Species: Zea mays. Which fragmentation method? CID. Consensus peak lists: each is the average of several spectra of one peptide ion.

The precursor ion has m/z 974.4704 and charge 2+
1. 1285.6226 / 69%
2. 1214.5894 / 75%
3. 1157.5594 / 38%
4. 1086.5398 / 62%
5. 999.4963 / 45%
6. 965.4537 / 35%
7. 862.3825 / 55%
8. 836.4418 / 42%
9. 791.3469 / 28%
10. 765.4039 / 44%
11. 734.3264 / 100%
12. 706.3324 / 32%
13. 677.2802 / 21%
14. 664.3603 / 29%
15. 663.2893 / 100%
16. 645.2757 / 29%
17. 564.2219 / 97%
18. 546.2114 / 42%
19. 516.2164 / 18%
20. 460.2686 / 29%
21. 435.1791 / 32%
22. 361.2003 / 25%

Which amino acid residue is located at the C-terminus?
K = lysine.

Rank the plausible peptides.
AFDTEVAGASYATGFVVDK (high)

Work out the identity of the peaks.
361.20	y3
435.18	b4
460.27	y4
546.21	b5-H2O
564.22	b5
645.28	b6-H2O
663.29	b6
664.36	y6
706.33	a7
734.33	b7
765.40	y7
791.35	b8
836.44	y8
862.38	b9
965.45	precursor-H2O++
999.50	y9
1086.54	y10
1157.56	y11
1214.59	y12
1285.62	y13